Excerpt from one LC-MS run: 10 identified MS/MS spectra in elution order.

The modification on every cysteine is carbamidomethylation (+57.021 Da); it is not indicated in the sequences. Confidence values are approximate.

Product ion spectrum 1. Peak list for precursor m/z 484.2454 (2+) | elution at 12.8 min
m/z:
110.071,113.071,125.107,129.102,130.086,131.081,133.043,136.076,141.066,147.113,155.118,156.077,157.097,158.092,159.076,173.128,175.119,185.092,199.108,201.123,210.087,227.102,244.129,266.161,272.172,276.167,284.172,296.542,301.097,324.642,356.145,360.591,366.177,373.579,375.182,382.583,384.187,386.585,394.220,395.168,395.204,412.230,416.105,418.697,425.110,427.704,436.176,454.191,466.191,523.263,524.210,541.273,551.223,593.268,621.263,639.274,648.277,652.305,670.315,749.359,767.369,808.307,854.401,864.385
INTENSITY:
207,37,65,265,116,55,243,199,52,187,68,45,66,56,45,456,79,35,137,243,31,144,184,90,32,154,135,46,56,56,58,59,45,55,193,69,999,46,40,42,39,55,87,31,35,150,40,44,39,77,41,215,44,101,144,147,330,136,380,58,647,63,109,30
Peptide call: LSPEEQHK, almost certain
Modified residues: none; Mass error: -0.8 ppm; Order not shown by the fragments: none
Matched peaks: imm. H = 110.071; y1-18 = 129.102; y1-17 = 130.086; y1 = 147.113; internal-SP-28 = 157.097; a2 = 173.128; internal-SP = 185.092; internal-PE-28 = 199.108; b2 = 201.123; internal-PE = 227.102; y2-18 = 266.161; y2 = 284.172; internal-PEE = 356.145; y6-18^2+ = 375.182; y6^2+ = 384.187; y3-18 = 394.220; internal-EQH = 395.168; y3-17 = 395.204; y3 = 412.230; y7-18^2+ = 418.697; y7^2+ = 427.704; y4-18 = 523.263; internal-EEQH = 524.210; y4 = 541.273; internal-PEEQH = 621.263; y5-18 = 652.305; y5 = 670.315; y6-18 = 749.359; y6 = 767.369; y7 = 854.401

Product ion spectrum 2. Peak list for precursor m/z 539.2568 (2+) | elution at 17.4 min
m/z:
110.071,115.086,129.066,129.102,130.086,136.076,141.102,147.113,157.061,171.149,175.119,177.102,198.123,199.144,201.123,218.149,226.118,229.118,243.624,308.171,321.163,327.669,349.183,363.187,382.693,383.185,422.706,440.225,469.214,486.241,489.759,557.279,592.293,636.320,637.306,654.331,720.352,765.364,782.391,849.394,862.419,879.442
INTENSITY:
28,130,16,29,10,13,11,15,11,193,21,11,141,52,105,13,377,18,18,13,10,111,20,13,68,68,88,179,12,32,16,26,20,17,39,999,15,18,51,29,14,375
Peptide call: DLEQTQSEK, highly likely
Modified residues: none; Mass error: +0.4 ppm; Order not shown by the fragments: D1-L2, T5-Q6, S7-E8
Matched peaks: y1-18 = 129.102; y1-17 = 130.086; y1 = 147.113; a2 = 201.123; b2 = 229.118; y3 = 363.187; y5 = 592.293; y6 = 720.352; y7 = 849.394

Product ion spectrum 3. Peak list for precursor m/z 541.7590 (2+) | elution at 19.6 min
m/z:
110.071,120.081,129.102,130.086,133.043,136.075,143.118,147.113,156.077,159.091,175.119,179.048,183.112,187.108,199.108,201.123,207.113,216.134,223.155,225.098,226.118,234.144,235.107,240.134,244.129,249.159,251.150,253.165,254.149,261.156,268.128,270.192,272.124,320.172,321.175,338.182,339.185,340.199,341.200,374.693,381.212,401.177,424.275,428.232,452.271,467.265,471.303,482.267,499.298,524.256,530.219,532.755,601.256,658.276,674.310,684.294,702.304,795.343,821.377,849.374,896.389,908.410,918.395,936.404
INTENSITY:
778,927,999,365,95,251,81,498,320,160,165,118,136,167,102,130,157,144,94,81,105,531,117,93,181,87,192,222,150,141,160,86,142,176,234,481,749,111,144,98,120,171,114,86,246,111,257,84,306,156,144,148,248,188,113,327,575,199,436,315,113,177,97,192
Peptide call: REDEATFSK, almost certain
Modified residues: none; Mass error: -0.5 ppm; Order not shown by the fragments: R1-D3
Matched peaks: imm. F = 120.081; y1-18 = 129.102; y1-17 = 130.086; y1 = 147.113; y2-18 = 216.134; y2 = 234.144; y3 = 381.212; b3 = 401.177; b4 = 530.219; parent-18^2+ = 532.755; b5 = 601.256; a6 = 674.310; b6-18 = 684.294; b6 = 702.304; a7 = 821.377; b7 = 849.374; a8 = 908.410; b8-18 = 918.395; b8 = 936.404

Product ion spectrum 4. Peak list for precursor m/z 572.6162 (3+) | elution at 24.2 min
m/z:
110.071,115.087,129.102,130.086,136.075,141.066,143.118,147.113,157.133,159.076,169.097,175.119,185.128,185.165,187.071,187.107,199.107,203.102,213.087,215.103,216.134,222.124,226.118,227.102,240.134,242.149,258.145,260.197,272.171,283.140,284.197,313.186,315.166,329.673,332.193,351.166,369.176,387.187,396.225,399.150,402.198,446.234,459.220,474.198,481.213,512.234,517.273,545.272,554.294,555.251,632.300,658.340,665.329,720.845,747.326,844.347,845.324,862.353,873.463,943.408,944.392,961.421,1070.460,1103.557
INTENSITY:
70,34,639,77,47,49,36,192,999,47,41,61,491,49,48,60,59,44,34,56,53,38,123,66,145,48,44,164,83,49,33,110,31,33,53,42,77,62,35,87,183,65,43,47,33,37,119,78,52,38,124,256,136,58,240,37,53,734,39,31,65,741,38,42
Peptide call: EKEPETESKPGEDLK, almost certain
Modified residues: none; Mass error: +0.4 ppm; Order not shown by the fragments: E1-K2, P4-E5, T6-E7, S8-K9, P10-D13
Matched peaks: y1-18 = 129.102; y1-17 = 130.086; y1 = 147.113; b2-18 = 240.134; b2 = 258.145; y2 = 260.197; y6^2+ = 329.673; b3-18 = 369.176; b3 = 387.187; y6 = 658.340; y12^2+ = 665.329; y13-18^2+ = 720.845; y8 = 873.463; y10 = 1103.557

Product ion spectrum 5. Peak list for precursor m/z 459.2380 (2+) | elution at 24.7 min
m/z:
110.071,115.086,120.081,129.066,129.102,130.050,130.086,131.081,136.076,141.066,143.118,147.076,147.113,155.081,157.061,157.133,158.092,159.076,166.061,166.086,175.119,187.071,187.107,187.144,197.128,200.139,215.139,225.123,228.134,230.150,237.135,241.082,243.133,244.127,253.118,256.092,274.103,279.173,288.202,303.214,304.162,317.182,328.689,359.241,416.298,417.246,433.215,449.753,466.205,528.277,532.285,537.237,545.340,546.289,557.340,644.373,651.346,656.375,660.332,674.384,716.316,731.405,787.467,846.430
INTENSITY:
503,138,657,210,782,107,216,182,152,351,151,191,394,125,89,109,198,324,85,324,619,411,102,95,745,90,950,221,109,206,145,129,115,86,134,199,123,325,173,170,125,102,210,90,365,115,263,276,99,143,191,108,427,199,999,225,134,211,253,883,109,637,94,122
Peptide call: ADSSPTLAR, almost certain
Modified residues: none; Mass error: +0.0 ppm; Order not shown by the fragments: P5-T6, L7-A8
Matched peaks: y1-17 = 158.092; a2 = 159.076; y1 = 175.119; b2 = 187.071; b3-18 = 256.092; b3 = 274.103; y5^2+ = 279.173; y3 = 359.241; y5 = 557.340; y6 = 644.373; y7 = 731.405; y8 = 846.430

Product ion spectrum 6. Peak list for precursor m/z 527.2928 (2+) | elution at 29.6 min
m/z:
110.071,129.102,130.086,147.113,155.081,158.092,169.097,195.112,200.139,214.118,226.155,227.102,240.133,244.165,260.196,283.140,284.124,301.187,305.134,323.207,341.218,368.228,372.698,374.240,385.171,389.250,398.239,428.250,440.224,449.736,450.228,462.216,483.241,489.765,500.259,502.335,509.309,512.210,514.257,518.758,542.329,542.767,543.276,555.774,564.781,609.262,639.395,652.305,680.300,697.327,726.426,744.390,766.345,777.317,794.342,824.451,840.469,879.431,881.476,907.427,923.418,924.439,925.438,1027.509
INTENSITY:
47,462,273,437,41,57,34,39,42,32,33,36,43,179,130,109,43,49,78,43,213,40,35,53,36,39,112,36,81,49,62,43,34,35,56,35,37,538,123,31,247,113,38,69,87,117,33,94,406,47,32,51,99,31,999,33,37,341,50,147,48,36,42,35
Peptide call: VNNSHITLR, highly likely
Modified residues: none; Mass error: -1.6 ppm; Order not shown by the fragments: V1-N2, T7-R9
Matched peaks: imm. H = 110.071; y1-17 = 158.092; b2 = 214.118; y3 = 389.250; y4 = 502.335; y5 = 639.395; y6 = 726.426; y7 = 840.469

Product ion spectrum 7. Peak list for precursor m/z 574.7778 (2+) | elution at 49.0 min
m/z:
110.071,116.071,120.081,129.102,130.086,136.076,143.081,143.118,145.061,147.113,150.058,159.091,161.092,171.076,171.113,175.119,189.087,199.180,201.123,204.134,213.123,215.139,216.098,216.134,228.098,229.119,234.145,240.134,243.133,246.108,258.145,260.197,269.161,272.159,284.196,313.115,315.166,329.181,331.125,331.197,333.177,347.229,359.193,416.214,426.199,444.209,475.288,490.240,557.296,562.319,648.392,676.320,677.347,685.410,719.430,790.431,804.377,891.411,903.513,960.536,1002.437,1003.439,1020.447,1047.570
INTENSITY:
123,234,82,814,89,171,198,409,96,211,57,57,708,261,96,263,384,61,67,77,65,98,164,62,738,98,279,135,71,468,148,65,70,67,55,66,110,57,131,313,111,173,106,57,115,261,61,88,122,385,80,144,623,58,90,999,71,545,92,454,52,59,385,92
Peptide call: KESQWWER, almost certain
Modified residues: none; Mass error: -0.0 ppm; Order not shown by the fragments: W6-E7
Matched peaks: imm. W = 159.091; y1 = 175.119; b2-18 = 240.134; b2 = 258.145; y3 = 490.240; y4 = 676.320; y5 = 804.377; y6 = 891.411; y7-18 = 1002.437; y7-18 M+1 = 1003.439; y7 = 1020.447

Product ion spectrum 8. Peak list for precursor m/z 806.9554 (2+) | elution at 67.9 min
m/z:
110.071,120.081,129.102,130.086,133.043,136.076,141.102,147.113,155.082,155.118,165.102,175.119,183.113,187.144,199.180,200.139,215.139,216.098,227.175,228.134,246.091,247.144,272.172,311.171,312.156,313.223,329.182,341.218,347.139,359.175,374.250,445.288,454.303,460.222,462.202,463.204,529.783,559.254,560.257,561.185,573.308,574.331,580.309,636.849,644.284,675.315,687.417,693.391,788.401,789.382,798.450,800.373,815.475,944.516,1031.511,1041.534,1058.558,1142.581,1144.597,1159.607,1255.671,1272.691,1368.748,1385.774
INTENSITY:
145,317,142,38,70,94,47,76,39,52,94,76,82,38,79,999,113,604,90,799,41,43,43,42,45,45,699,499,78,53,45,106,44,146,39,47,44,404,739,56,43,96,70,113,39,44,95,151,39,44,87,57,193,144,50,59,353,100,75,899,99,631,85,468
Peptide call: NILLTNEQLEAARK, almost certain
Modified residues: none; Mass error: +1.1 ppm; Order not shown by the fragments: N1-I2, A12-R13
Matched peaks: y1-18 = 129.102; y1-17 = 130.086; y1 = 147.113; internal-LT-28 = 187.144; internal-IL-28 = 199.180; a2 = 200.139; internal-LT = 215.139; internal-TN = 216.098; internal-IL = 227.175; b2 = 228.134; internal-LTN-18 = 311.171; a3 = 313.223; internal-LTN = 329.182; b3 = 341.218; y3 = 374.250; y4 = 445.288; b4 = 454.303; y9^2+ = 529.783; y5 = 574.331; y10^2+ = 580.309; y11^2+ = 636.849; y6 = 687.417; y12^2+ = 693.391; y7 = 815.475; y8 = 944.516; y9-17 = 1041.534; y9 = 1058.558; y10-17 = 1142.581; y10 = 1159.607; y11-17 = 1255.671; y11 = 1272.691; y12-17 = 1368.748; y12 = 1385.774

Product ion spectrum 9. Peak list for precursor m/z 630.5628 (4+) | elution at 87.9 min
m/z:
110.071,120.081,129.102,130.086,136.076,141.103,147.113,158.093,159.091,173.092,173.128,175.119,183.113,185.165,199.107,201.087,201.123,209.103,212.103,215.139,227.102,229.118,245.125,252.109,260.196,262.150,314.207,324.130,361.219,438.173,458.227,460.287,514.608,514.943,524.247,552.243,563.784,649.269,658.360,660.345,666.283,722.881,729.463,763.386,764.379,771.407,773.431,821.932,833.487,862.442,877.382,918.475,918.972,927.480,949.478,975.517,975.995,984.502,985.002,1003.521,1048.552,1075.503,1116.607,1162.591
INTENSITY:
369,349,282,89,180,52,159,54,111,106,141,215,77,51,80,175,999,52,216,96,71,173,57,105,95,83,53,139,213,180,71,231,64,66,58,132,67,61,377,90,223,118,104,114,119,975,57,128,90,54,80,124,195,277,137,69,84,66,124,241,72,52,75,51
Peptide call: DLDAHNPNTPEWREDVGLVVSR, almost certain
Modified residues: none; Mass error: +0.8 ppm; Order not shown by the fragments: D1-L2, D3-H5, P7-N8, W12-D15, V16-L18
Matched peaks: imm. H = 110.071; y1-17 = 158.093; imm. W = 159.091; y1 = 175.119; internal-TP = 199.107; a2 = 201.123; internal-AH = 209.103; internal-NP = 212.103; internal-PE = 227.102; b2 = 229.118; y2-17 = 245.125; internal-HN = 252.109; y2 = 262.150; internal-DAH = 324.130; y3 = 361.219; internal-DAHN = 438.173; y4 = 460.287; y13^3+ = 514.608; y13^3+ M+1 = 514.943; a5 = 524.247; b5 = 552.243; y11^2+ = 658.360; b6 = 666.283; y12^2+ = 722.881; y7 = 729.463; y20^3+ = 764.379; y13^2+ = 771.407; y14^2+ = 821.932; b8 = 877.382; y16-18^2+ = 918.475; y16-17^2+ = 918.972; y16^2+ = 927.480; y17-17^2+ = 975.995; y17^2+ = 984.502; y17^2+ M+1 = 985.002

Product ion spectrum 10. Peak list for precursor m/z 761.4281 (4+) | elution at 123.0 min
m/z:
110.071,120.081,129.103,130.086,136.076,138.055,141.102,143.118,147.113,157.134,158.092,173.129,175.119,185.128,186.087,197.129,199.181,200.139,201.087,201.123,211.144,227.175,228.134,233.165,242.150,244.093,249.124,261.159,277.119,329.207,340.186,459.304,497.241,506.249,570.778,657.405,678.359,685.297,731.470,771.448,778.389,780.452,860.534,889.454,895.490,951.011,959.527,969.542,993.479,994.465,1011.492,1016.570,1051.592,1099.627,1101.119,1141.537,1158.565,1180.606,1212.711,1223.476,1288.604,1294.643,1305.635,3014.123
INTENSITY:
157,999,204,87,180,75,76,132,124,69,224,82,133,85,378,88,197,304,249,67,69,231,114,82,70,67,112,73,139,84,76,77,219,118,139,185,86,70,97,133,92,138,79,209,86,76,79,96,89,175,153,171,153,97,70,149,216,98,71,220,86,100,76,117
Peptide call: LLLANGMEVALQTEPHLLAGTVNPTVGKR, highly likely
Modified residues: none; Mass error: +4.5 ppm; Order not shown by the fragments: L3-E8, A10-L11, T13-E14, P15-L17, A19-V22, P24-T25, V26-K28
Matched peaks: imm. H = 110.071; y1-17 = 158.092; y1 = 175.119; a2 = 199.181; b2 = 227.175; internal-LAG = 242.150; y6^2+ = 329.207; y4 = 459.304; y6 = 657.405; y7 = 771.448; y15^2+ = 780.452; y17^2+ = 895.490; y18-17^2+ = 951.011; y18^2+ = 959.527; y20^2+ = 1051.592; y11 = 1099.627; y21^2+ = 1101.119; y12 = 1212.711

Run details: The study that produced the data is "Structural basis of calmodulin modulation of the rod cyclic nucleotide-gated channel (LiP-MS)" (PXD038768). Sampled organism(s): Bos taurus. The sample was digested using trypsin. Fragmentation by HCD; spectra measured on Orbitrap Exploris 480.